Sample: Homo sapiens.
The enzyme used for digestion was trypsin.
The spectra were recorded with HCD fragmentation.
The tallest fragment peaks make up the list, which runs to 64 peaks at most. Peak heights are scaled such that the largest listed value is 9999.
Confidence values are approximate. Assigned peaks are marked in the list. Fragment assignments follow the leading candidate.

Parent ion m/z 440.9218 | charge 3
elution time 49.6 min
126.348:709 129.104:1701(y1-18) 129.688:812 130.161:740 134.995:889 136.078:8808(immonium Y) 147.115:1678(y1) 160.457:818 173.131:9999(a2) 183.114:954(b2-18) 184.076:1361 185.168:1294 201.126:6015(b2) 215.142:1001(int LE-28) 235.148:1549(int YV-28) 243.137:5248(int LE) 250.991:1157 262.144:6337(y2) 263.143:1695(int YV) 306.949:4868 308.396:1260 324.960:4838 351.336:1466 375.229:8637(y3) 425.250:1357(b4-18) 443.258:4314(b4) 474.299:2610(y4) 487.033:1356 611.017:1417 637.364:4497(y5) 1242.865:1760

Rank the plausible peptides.
TVLELQYVLDK
Match confidence: secure, 99%

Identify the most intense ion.
Assignment for m/z 173.131: a2, i.e. the first 2 residues (TV), charge 1+, minus CO.

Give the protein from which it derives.
Caprin-1 (CAPRIN1, Q14444), residues 148 to 158.

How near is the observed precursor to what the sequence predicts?
Referenced to the computed m/z of 440.9185, the error is +7.5 ppm.